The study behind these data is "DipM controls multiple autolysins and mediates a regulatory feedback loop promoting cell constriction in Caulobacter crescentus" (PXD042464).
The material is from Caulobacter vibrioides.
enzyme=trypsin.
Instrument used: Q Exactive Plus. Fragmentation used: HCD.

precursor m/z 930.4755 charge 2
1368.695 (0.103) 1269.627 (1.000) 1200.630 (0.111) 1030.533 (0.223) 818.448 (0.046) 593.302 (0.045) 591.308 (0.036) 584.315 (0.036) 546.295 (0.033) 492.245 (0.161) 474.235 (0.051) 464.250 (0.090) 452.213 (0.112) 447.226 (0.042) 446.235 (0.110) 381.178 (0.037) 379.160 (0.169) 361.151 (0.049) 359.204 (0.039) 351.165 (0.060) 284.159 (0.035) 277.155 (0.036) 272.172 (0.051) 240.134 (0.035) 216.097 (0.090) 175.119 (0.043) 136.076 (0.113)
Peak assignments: {"y(1) +R": 175.119, "y(4) +FVY": 584.315, "y(11)": 1269.627, "y(12) +V": 1368.695, "b(3) +SGA": 216.097, "b(4) +Y": 379.160, "b(5) +L": 492.245, "b(6) +V": 591.308, "b(4)-H2O": 361.151, "b(5)-H2O": 474.235, "a(4)": 351.165, "a(5)": 464.250, "internal YL": 277.155, "Imm-Y": 136.076}
Best match: SGAYLVPTLMAGDFVYR (very likely, 90%)
Mods: none
Molecular formula: C86H130N20O24S
Calculated mass: 1858.9288 Da
Protein match: Imidazolonepropionase-related amidohydrolase (CCNA_00302, A0A0H3C5L3)
Taxon: Caulobacter vibrioides